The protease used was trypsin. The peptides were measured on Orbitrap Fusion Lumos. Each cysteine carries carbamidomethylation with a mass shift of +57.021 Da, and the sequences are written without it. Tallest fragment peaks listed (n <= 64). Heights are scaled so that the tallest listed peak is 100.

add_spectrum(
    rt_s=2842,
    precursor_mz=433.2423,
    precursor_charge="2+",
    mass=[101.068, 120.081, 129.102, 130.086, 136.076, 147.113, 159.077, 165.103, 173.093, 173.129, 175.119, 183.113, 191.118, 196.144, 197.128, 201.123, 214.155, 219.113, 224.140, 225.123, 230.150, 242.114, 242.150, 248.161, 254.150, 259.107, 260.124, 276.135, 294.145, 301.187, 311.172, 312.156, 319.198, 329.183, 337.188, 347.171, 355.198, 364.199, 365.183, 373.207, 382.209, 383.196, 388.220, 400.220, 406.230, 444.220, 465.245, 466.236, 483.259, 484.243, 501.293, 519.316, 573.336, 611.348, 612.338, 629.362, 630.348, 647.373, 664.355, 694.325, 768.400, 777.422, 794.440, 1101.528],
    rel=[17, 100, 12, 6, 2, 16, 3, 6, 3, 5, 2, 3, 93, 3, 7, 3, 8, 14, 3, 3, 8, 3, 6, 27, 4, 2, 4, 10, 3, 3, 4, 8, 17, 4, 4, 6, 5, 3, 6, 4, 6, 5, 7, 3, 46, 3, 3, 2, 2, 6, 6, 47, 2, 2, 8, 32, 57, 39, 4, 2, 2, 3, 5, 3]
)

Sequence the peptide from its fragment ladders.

The precursor appears at m/z 433.2423 with charge 2+; its neutral mass is 864.470 Da.

In the y series, reading runs from the C-terminus and begins at water plus a proton (19.018):
y1 147.113: +128.095 = K
y2 248.161: +101.048 = T
y3 319.198: +71.037 = A
y4 406.230: +87.032 = S
y5 519.316: +113.086 = L/I
y6 647.373: +128.057 = Q
y7 794.440: +147.067 = F
Mass difference, last y ion to MH+: 71.04 = A

b series | from N-terminus | start H+ (1.007):
b2 219.113: +218.106 = maybe A + F; order not shown
b3 347.171: +128.058 = Q

The spectrum matches AFQLSATK, whose calculated mass is 864.471 Da. The masses do not tell L from I, so that choice is not read from the ladders.

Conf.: 99%
Fragment matches: 120.081 -> immonium F; 129.102 -> y1-H2O; 130.086 -> y1-NH3; 147.113 -> y1; 159.077 -> SA internal; 173.093 -> AT internal; 173.129 -> LS-CO internal; 183.113 -> LS-H2O internal; 191.118 -> a2; 201.123 -> LS internal; 214.155 -> QL-CO internal; 219.113 -> b2; 230.150 -> y2-H2O; 242.114 -> SAT-H2O internal; 242.150 -> QL internal; 248.161 -> y2; 260.124 -> SAT internal; 276.135 -> FQ internal; 301.187 -> y3-H2O; 311.172 -> QLS-H2O internal; 319.198 -> y3; 329.183 -> QLS internal; 347.171 -> b3; 373.207 -> LSAT internal; 388.220 -> y4-H2O; 400.220 -> QLSA internal; 406.230 -> y4; 519.316 -> y5; 629.362 -> y6-H2O; 630.348 -> y6-NH3; 647.373 -> y6; 777.422 -> y7-NH3; 794.440 -> y7